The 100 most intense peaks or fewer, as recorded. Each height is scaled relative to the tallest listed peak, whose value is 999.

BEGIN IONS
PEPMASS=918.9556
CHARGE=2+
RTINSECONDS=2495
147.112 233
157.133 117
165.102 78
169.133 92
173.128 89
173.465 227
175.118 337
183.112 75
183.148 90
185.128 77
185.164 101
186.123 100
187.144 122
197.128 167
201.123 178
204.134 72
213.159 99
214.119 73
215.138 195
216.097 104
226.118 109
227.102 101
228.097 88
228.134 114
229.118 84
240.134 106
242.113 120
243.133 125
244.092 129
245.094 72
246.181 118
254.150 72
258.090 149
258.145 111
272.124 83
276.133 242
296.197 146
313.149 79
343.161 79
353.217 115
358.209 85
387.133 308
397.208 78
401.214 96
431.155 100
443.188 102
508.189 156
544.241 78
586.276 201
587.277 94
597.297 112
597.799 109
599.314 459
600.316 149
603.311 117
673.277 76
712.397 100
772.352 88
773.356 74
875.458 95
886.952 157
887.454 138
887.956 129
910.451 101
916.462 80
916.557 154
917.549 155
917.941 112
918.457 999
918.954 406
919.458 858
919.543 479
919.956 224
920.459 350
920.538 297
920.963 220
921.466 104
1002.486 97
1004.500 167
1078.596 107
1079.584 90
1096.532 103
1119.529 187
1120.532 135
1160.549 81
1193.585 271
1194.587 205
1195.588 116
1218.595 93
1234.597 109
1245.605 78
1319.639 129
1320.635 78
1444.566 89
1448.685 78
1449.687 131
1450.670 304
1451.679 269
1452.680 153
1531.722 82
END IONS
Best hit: KLM(ox)ETVDEYIPTPER
Chance of being right: 99%
Formula: C80H129N19O28S
Monoisotopic mass: 1835.8975 Da
Mass error: -0.5 ppm
Explained intensity: 29%
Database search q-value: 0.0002
Residues the ladder does not order: K1-M3, P11-T12, P13-E14
Matched peaks:
175.118  y1
401.214  y3
599.314  y5
600.316  y5 isotope
712.397  y6
875.458  y7
886.952  p-64^2
887.454  p-64^2 isotope
887.956  p-64^2 2nd isotope
918.954  p^2
919.458  p^2 isotope
919.956  p^2 2nd isotope
920.459  p^2 3rd isotope
1004.500  y8
1119.529  y9
1120.532  y9 isotope
1218.595  y10
1319.639  y11
1320.635  y11 isotope
1448.685  y12
1449.687  y12 isotope
1531.722  y13-64

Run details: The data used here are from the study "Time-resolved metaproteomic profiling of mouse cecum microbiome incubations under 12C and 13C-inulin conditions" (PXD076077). Proteolytic enzyme: trypsin. Precursors were fragmented using HCD; instrument: Orbitrap Fusion.